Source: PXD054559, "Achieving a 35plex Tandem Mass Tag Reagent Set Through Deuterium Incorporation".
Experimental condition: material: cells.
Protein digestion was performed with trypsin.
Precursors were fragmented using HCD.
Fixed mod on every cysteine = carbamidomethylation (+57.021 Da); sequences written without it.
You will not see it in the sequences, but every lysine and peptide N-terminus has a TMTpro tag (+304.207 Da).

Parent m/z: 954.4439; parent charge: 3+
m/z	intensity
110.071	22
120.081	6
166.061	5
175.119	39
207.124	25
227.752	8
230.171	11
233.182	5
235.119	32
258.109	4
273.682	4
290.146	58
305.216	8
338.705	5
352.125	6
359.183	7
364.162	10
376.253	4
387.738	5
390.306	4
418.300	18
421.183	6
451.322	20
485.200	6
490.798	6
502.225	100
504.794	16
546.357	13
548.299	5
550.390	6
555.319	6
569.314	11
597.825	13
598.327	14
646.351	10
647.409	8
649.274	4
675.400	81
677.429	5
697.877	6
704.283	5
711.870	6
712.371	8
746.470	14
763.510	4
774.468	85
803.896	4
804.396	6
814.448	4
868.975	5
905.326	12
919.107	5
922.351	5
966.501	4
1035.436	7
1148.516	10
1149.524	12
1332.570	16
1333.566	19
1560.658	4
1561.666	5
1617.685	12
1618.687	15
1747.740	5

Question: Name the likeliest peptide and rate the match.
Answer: LQEVPHEGPM(ox)CDLLW(diox)SDPDDR, probability 90%

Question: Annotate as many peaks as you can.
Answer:
y4 502.225
b4 774.468
b3 675.400
y2 290.146
y1 175.119
internal PH 235.119
internal PH-CO 207.124
imm H 110.071
b1 418.300
b6++ 504.794
b8++ iso1 598.327
a4 746.470
b2 546.357
b8++ 597.825
y7-NH3 905.326
y9 iso1 1149.524
b7++ 569.314
b9++ 646.351
y9 1148.516
internal PHE 364.162
a3 647.409
intact tag 305.216
y8 1035.436
y4-NH3 485.200
internal PHEG 421.183
y6 704.283
y7 922.351
a1 390.306
internal QE 258.109

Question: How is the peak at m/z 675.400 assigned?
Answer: The ion at m/z 675.400 is b3, corresponding to the first 3 residues (LQE), charge 1+.

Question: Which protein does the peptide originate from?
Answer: Serine/threonine-protein phosphatase 2A catalytic subunit alpha isoform (PPP2CA, P67775), residues 186 to 206 (not unique: other genes encoding it, 1).